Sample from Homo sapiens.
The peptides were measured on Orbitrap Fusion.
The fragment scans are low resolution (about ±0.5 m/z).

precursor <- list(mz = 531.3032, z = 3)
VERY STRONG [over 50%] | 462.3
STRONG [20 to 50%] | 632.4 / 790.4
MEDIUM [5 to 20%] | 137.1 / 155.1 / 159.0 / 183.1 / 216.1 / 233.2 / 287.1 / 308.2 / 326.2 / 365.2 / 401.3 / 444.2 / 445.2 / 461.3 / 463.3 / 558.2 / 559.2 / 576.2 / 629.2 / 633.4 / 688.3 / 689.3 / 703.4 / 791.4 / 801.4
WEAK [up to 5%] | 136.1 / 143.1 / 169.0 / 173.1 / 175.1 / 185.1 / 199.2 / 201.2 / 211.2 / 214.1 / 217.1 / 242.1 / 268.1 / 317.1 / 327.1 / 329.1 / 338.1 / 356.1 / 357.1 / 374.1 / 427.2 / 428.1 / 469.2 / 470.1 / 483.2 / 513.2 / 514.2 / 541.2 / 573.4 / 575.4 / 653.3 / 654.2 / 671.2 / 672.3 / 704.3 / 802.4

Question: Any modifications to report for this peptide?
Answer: Yes, a heavy SILAC label on K16.

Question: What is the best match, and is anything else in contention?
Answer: ASTNAMLISAGLPPLK(+8) (very high, 99%)

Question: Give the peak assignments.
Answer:
137.1: y1-H2O
155.1: y1
159.0: b2
242.1: b3-H2O
268.1: y2
357.1: b4-NH3
365.2: y3
374.1: b4
427.2: b5-H2O
444.2: y4-H2O or y9-NH3^2+
462.3: y4
463.3: y4 isotope
575.4: y5
576.2: b6
632.4: y6
633.4: y6 isotope
671.2: b7-H2O
672.3: b7-NH3
689.3: b7
703.4: y7
704.3: y7 isotope
790.4: y8
791.4: y8 isotope